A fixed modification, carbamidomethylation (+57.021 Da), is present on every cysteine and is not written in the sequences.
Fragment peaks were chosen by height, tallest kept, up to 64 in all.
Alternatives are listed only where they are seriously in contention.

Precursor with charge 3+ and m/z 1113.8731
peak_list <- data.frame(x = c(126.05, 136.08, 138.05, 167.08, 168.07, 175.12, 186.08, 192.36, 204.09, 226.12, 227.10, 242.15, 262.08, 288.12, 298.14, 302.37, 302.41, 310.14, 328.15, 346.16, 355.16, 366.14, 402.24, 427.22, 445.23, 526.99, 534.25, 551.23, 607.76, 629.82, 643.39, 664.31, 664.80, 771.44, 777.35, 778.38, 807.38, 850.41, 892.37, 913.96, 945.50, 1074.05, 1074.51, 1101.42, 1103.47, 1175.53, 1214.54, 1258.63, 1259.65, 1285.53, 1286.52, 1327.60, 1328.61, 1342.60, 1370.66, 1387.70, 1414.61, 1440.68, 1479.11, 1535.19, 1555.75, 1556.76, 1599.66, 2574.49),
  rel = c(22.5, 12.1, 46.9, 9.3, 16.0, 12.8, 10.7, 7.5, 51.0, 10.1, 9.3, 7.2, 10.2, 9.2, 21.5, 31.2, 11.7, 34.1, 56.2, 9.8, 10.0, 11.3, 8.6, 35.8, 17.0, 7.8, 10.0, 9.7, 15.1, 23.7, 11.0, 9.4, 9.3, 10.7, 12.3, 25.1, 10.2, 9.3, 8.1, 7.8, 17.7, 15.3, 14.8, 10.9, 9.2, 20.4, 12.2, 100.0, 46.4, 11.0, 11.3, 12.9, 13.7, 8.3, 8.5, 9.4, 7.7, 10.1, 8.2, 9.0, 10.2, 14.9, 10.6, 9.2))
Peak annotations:
175.12 y1 +R
402.24 y4 +GGL
643.39 y6 +LQ
771.44 y8 +GA
945.50 y10 +SS
1258.63 y13 +PTD
629.82 y13^2
1555.75 y16 +PAE
778.38 y16^2
534.25 b5
1214.54 b11
607.76 b11^2
1327.60 b12 +L
664.31 b12^2
1440.68 b13 +L
1370.66 y14-NH3
226.12 internal AGP
242.15 internal GAL
288.12 internal N[+0.9840]AT
298.14 internal PAE
310.14 internal EPT-H2O
328.15 internal EPT
355.16 internal EAGP
136.08 imm(Y)
664.80 b12^2+i
1259.65 y13+i
1328.61 b12+i
1556.76 y16+i
Possible sequences:
* LPHN[+0.9840]ATTGYEELLSEAGPAEPTDSSGALQGGLR [0.80]
Observed mass: 3338.597 Da

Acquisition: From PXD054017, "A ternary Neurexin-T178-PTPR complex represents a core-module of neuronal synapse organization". Species in the dataset: Mus musculus and Rattus norvegicus. Conditions of this sample: material: brain membrane fraction; treatment: none (input membranes); method: Q Exactive HF-X, HCD top25. The proteins underwent trypsin digestion. MS/MS fragmentation: HCD.